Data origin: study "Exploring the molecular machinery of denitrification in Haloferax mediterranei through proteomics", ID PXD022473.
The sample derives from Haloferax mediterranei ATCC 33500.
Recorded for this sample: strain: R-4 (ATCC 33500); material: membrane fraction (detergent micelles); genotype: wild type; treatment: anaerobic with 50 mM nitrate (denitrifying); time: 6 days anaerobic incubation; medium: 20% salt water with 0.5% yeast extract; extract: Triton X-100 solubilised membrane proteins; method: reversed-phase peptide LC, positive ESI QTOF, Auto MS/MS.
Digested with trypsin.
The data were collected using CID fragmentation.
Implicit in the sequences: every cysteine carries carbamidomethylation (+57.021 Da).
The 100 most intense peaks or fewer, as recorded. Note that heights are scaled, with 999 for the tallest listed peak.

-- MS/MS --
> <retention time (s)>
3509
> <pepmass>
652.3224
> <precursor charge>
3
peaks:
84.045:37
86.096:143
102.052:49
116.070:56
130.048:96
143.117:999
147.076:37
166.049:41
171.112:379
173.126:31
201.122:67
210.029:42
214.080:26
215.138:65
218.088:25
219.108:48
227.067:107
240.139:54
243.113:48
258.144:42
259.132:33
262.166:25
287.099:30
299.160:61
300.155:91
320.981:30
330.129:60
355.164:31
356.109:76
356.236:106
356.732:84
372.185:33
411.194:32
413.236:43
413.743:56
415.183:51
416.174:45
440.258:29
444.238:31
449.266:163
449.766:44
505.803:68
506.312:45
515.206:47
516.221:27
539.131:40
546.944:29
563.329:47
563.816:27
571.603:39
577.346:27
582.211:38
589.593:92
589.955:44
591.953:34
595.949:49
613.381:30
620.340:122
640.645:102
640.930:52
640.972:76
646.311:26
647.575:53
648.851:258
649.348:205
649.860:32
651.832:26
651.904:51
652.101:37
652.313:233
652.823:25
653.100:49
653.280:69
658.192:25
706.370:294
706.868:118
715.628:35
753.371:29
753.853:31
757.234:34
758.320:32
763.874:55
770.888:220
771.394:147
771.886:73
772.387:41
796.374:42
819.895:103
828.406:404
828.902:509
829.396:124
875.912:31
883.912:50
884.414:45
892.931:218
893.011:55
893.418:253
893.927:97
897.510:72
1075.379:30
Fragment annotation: 84.045 is E-H2O immonium; 86.096 is L/I immonium; 143.117 is a2; 171.112 is b2; 287.099 is int. DGN; 300.155 is b3; 356.236 is y6(2+); 413.743 is y7(2+); 415.183 is b4; 440.258 is y8-H2O(2+); 449.266 is y8(2+); 449.766 is y8(2+) iso1; 505.803 is y9(2+); 563.329 is y10(2+); 620.340 is y11(2+); 646.311 is parent-H2O(3+); 648.851 is y12(2+); 649.348 is y12(2+) iso1; 706.370 is y13(2+); 706.868 is y13(2+) iso1; 770.888 is y14(2+); 771.394 is y14(2+) iso1; 819.895 is y15-NH3(2+); 828.406 is y15(2+); 828.902 is y15(2+) iso1; 883.912 is y16-H2O(2+); 884.414 is y16-H2O(2+) iso1; 892.931 is y16(2+); 897.510 is y8
First choice: GLEDEDGNDIADVAIRPR
Probability correct: 99%
Other contenders: none found
Mods: none | Intensity explained: 57% | Cleavages seen: 11 of 17 | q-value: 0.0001 | Observed mass: 1953.945 Da | Residues the ladder does not order: G1-L2, V13-R18